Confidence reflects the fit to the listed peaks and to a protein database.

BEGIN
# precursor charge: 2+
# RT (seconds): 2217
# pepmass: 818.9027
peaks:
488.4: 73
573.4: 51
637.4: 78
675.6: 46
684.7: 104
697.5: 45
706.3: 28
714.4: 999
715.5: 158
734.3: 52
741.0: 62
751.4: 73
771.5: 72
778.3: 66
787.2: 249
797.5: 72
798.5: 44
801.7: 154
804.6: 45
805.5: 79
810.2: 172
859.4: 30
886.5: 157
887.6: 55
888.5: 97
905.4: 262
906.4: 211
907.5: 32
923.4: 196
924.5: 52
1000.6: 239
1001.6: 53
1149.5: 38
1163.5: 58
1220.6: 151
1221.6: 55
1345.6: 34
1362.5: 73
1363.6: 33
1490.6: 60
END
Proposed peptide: VGIM[+15.9949]GYNATPENVQK (prob. 99%)
Modified residues: oxidation on M4
Calculated mass: 1635.7927 Da
Error: -1.1 ppm
Share of listed intensity explained: 77%
Bond coverage: 10 of 14
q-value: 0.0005
Labelled peaks: 714.4 is y6 | 905.4 is b9-18 | 1000.6 is y9 | 923.4 is b9 | 810.2 is p-18(2+) | 715.5 is y6 isotope | 886.5 is y8 | 1220.6 is y11 | 684.7 is y12(2+) | 805.5 is b8-17 | 637.4 is b6 | 1362.5 is b13 | 751.4 is b7 | 488.4 is y4 | 797.5 is y7-18 | 741.0 is y13(2+) | 1490.6 is b14 | 1163.5 is y10 | 1221.6 is y11 isotope | 887.6 is y8 isotope | 1001.6 is y9 isotope | 924.5 is b9 isotope | 734.3 is b7-17 | 697.5 is y6-17 | 804.6 is b8-18 | 1149.5 is b11 | 1345.6 is b13-17 | 1363.6 is b13 isotope

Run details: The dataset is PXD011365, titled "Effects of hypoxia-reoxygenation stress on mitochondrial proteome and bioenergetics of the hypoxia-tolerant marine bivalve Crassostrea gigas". Sample organism: Magallana gigas. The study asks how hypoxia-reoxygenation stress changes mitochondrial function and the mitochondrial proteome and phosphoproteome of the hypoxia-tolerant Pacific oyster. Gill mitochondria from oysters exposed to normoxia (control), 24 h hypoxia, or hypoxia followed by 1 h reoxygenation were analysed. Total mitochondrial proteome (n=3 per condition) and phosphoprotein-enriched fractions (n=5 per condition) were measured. Sample conditions: material: gill mitochondria. Protease used: trypsin. Ion dissociation was performed by CID. Fragment m/z values are accurate only to about 0.5.